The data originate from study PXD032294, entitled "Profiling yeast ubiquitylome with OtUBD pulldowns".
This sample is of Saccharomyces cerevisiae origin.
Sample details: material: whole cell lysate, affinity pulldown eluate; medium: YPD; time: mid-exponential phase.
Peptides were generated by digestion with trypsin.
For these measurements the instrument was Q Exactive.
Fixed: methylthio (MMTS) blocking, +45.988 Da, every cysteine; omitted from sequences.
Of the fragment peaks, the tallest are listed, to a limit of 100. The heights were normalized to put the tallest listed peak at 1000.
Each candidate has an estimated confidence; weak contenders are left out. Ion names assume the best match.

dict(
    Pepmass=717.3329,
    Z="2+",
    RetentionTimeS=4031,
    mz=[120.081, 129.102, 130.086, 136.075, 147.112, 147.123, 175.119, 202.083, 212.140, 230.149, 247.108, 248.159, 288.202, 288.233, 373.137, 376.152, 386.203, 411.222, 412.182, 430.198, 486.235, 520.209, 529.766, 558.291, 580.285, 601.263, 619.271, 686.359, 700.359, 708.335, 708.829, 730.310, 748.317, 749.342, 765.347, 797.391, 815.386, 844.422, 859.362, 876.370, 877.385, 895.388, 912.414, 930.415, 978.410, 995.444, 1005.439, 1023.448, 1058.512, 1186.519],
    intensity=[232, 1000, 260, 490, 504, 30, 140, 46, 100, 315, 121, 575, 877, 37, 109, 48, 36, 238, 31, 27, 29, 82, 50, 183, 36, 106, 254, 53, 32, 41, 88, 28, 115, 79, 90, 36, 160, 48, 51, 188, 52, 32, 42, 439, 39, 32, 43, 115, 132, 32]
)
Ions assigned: y1 = 147.112, y2 = 248.159, y3 = 411.222, y4 = 558.291, y5 = 686.359, y6 = 815.386, y7 = 930.415, y8 = 1058.512, y8^2 = 529.766, y9^2 = 580.285, b3 = 376.152, b5 = 619.271, b6 = 748.317, b7 = 876.370, b8 = 1023.448, b9 = 1186.519, y1-H2O = 129.102, y1-NH3 = 130.086, y2-H2O = 230.149, y6-H2O = 797.391, y7-H2O = 912.414, b4-H2O = 486.235, b5-H2O = 601.263, b6-H2O = 730.310, b7-NH3 = 859.362, b8-H2O = 1005.439, a2 = 247.108, a8 = 995.444, precursor-H2O^2 = 708.335, precursor-NH3^2 = 708.829, DEQ internal = 373.137, imm. F = 120.081, imm. Y = 136.075
Peptide call: (pyro)-QYTKDEQFYTK
Certainty: 0.99
Modified residues: cyclisation to pyroglutamate on the N-terminus
Mass error: +0.1 ppm
From protein: 26S proteasome regulatory subunit RPN2 (RPN2, P32565)
Position in protein: 116-126
Species: Saccharomyces cerevisiae